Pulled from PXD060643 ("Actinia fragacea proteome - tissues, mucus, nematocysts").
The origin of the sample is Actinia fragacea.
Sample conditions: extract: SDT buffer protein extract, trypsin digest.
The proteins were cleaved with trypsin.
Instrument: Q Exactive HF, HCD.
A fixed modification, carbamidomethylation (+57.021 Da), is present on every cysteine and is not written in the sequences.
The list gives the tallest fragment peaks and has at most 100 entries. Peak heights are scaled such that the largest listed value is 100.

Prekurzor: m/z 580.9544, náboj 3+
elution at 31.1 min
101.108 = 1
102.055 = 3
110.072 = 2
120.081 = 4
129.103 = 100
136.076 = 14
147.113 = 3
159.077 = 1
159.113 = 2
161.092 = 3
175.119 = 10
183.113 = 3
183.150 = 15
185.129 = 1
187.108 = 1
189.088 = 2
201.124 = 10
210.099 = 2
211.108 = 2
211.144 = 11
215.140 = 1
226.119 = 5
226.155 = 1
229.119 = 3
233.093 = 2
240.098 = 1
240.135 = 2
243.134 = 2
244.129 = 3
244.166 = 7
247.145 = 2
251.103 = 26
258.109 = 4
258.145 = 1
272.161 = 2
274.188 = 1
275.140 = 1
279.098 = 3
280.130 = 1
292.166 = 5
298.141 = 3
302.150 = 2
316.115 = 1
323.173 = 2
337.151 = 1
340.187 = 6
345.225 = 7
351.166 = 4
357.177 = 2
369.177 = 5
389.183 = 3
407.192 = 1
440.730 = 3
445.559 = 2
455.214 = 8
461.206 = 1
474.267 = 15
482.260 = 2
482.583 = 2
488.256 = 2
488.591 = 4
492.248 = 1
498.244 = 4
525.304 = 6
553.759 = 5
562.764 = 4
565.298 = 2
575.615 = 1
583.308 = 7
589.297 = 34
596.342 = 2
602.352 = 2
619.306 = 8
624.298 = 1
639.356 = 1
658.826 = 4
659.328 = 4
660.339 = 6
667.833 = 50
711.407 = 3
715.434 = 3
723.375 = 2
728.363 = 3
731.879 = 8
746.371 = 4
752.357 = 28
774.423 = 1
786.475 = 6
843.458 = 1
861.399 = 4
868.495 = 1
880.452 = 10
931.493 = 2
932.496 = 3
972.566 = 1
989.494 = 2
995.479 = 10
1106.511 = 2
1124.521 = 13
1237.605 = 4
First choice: DYKPLEDKYDEAVR (99%)
Modifications: none; Molecular formula: C77H117N19O27; Theoretical neutral mass: 1739.8366 Da; Error: +2.7 ppm; Bond coverage: 12 of 13; Protein: Major antigen-like (LOC116302483, A0A6P8IMP2); Protein positions: 1644-1657; Neutral mass: 1739.841 Da
Peak labels: 667.83 y11²⁺, 589.30 y5, 752.36 y6, 251.10 a2, 474.27 y4, 183.15 int. PL-CO, 136.08 imm(Y), 1124.52 y9, 211.14 int. PL, 995.48 y8, 175.12 y1, 880.45 y7, 455.21 int. PLED, 619.31 y10²⁺, 731.88 y12²⁺, 345.23 y3, 583.31 int. PLEDK, 340.19 int. PLE, 553.76 y9-H2O²⁺, 292.17 int. YK, 861.40 b7, 659.33 y11-H2O²⁺ M+1, 658.83 y11-H2O²⁺, 1237.61 y10, 746.37 b6, 562.76 y9²⁺, 488.59 y12³⁺ M+1, 498.24 y8²⁺, 244.13 int. DK, 389.18 b3-H2O, 728.36 b6-H2O, 440.73 y7²⁺, 102.06 imm(E), 279.10 b2, 488.26 y12³⁺, 445.56 y11³⁺, 1106.51 y9-H2O, 989.49 b8, 243.13 int. LE, 226.16 int. KP, 215.14 int. LE-CO, 274.19 y2, 407.19 b3, 316.12 int. DEA, 101.11 imm(K)